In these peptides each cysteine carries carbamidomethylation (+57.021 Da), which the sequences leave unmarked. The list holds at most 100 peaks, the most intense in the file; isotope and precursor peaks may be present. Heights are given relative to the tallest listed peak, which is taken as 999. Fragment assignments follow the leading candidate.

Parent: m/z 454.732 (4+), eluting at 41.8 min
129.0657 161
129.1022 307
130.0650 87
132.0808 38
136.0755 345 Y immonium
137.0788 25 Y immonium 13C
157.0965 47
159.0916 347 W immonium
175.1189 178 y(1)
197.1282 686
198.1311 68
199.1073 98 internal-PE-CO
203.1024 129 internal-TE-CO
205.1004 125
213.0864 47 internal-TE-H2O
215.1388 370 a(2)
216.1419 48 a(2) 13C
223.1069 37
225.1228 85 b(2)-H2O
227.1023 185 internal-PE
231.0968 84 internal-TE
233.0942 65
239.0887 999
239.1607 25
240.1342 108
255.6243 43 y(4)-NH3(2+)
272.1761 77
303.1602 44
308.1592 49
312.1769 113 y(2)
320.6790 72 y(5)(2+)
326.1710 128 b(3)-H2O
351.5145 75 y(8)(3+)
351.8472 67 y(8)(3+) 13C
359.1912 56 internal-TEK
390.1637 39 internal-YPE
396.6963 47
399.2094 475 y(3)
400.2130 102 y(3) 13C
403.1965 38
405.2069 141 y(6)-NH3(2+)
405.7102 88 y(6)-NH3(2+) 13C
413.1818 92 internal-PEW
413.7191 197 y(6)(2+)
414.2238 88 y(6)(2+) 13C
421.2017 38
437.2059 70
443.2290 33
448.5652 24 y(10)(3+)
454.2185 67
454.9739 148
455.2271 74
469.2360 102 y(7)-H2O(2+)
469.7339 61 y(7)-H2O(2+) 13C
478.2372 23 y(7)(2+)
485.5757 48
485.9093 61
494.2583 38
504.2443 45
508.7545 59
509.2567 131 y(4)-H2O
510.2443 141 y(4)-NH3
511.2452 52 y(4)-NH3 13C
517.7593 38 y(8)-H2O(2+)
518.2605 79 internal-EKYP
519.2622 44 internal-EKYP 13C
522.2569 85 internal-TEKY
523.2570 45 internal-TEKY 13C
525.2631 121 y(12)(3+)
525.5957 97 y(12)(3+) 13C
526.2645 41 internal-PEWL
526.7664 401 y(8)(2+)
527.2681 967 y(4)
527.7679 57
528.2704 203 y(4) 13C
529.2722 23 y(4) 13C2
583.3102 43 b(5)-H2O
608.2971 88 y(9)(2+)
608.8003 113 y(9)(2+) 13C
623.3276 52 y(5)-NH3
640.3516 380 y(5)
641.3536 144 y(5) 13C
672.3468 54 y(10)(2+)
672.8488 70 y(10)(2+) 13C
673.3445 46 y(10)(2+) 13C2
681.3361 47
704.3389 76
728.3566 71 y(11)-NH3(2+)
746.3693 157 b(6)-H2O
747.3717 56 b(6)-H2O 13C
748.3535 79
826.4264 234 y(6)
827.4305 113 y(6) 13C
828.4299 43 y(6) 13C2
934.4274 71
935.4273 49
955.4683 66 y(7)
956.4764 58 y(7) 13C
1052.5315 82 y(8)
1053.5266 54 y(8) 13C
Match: EITEKYPEWLQSHR - high, 99%
Formula: C82H122N22O25 | Calculated mass: 1814.8951 Da | Source protein: Peroxisomal biogenesis factor 19 (PEX19, P40855) | Taxon: Homo sapiens | Precursor neutral mass: 1814.899 Da | Order taken from the database: E1-I2, T3-E4

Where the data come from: The biological source of the sample is Homo sapiens. Peptides were generated by digestion with trypsin. Which fragmentation method? HCD.